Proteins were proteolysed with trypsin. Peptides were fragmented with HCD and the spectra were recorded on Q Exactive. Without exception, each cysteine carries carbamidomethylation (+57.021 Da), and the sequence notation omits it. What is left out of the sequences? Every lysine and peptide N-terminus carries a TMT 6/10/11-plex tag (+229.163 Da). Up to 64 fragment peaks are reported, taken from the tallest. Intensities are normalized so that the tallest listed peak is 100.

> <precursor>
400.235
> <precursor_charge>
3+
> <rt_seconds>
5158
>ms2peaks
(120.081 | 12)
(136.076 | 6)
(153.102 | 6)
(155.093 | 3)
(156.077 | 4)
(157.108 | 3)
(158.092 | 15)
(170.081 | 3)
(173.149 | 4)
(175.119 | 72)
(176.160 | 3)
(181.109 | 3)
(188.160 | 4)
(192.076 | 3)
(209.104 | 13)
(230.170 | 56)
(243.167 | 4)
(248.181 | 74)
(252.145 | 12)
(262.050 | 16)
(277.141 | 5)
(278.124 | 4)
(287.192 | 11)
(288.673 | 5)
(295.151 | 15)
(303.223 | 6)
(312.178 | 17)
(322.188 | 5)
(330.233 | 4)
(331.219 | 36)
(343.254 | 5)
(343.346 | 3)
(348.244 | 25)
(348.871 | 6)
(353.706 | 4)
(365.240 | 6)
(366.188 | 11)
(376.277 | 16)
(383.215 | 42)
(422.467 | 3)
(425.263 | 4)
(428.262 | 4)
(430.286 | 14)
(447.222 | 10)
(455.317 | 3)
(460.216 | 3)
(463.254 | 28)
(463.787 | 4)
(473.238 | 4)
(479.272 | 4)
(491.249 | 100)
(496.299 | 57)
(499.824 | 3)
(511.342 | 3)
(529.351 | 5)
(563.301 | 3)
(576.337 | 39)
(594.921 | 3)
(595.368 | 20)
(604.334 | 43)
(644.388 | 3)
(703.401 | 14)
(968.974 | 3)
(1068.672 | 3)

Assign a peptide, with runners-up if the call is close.
TCIVIAHR
Match probability: 0.99

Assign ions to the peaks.
b2 (491.249) | y1 (175.119) | y4 (496.299) | whole tag (230.170) | b3 (604.334) | y3 (383.215) | a3 (576.337) | b1 (331.219) | a2 (463.254) | y5 (595.368) | y2 (312.178) | y2-NH3 (295.151) | y1-NH3 (158.092) | b4 (703.401) | int AH (209.104) | y3-NH3 (366.188) | a1 (303.223) | int IAH (322.188) | y4-NH3 (479.272) | b2-H2O (473.238) | y1-H2O (157.108) | int AH-CO (181.109)

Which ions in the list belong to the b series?
b1, b2, b3 and b4.

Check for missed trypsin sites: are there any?
No missed sites.